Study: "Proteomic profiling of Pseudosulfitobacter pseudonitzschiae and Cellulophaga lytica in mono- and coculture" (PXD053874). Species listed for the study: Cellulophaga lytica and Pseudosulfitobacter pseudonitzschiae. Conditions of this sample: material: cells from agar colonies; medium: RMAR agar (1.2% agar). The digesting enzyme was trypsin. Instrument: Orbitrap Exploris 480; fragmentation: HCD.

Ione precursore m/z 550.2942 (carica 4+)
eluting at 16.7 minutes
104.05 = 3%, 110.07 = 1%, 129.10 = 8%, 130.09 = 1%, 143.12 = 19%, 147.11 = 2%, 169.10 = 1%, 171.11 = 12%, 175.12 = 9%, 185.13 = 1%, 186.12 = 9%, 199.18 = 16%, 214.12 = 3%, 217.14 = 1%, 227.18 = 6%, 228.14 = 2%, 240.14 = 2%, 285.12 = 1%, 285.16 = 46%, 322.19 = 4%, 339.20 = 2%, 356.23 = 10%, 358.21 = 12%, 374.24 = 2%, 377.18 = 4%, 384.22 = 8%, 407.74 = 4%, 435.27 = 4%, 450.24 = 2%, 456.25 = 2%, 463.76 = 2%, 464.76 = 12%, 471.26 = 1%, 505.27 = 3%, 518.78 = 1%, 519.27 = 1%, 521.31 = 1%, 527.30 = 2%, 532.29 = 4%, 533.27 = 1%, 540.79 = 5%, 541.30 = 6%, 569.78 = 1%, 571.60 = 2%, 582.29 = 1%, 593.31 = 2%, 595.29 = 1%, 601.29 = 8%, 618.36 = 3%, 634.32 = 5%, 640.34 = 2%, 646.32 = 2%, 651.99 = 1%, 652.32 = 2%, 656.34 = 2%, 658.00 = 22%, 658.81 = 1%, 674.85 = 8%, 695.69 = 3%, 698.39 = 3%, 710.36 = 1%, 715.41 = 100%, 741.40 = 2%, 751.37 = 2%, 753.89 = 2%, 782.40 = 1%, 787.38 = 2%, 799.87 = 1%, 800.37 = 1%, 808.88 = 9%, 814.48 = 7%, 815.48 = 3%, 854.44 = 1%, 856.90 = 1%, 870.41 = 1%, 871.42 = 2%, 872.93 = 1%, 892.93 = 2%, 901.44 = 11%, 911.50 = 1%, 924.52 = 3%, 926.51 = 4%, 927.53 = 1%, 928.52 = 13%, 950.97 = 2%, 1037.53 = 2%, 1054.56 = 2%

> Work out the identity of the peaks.
- 147.11: y1
- 374.24: y3
- 640.34: y5
- 214.12: y5^3+
- 741.40: y6
- 926.51: y8
- 463.76: y8^2+
- 1054.56: y9
- 593.31: y10^2+
- 751.37: y13^2+
- 808.88: y14^2+
- 872.93: y15^2+
- 582.29: y15^3+
- 901.44: y16^2+
- 601.29: y16^3+
- 950.97: y17^2+
- 634.32: y17^3+
- 658.00: y18^3+
- 695.69: y19^3+
- 227.18: b2
- 129.10: y1-H2O
- 130.09: y1-NH3
- 356.23: y3-H2O
- 518.78: y9-H2O^2+
- 519.27: y9-NH3^2+
- 799.87: y14-H2O^2+
- 800.37: y14-NH3^2+
- 892.93: y16-NH3^2+
- 199.18: a2
- 228.14: internal AVG
- 104.05: Imm-M
- 110.07: Imm-H

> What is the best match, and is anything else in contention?
1. IIAVGKDANMMQGKTHENIK 99%
Likely co-fragmented peptide: GINVPLKSDR (2+, m/z 549.82): b2 171.11, y1 175.12, b3 285.16, y3 377.18, b4 384.22, y4 505.27, y5 618.36, y6 715.41, y7 814.48, b9 924.52, y8 928.52